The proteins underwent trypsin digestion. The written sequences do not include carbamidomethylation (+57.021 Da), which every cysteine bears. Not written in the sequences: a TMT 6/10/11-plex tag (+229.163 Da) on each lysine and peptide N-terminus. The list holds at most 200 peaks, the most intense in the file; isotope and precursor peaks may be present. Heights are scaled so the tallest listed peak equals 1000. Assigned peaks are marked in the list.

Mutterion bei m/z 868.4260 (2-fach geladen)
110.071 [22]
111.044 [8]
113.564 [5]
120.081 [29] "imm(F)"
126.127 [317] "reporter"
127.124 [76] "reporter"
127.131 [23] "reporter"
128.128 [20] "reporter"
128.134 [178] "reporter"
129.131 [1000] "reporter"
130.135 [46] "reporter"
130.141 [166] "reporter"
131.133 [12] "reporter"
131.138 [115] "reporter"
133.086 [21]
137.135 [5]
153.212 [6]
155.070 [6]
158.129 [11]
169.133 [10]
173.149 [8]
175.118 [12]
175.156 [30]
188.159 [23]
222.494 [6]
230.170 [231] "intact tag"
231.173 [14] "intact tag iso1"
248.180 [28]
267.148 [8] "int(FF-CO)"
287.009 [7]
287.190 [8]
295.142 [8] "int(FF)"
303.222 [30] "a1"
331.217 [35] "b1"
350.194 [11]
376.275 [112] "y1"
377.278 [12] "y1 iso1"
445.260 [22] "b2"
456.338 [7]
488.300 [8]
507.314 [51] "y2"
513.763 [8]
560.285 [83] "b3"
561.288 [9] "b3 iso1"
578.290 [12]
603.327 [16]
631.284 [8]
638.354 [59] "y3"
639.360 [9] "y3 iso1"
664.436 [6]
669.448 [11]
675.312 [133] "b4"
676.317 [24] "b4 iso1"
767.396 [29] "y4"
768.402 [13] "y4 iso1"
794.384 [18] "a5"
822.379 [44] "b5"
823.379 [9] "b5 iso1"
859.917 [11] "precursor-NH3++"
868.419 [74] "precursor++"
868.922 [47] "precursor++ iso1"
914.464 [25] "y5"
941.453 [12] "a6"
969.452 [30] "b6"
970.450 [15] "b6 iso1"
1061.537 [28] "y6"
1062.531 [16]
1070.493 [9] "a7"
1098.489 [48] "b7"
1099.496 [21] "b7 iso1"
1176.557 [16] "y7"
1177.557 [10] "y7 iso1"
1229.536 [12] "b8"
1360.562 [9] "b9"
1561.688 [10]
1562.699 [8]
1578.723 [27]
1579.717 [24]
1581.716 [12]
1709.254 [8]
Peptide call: TNDDFFEMMK - 0.99
Modifications: only the fixed ones
Calculated mass: 1734.8363 Da
Error: +0.7 ppm
Explained intensity: 89%
Bond coverage: 9 of 9
Precursor neutral mass: 1734.837 Da
Order not fixed by the main ion series: none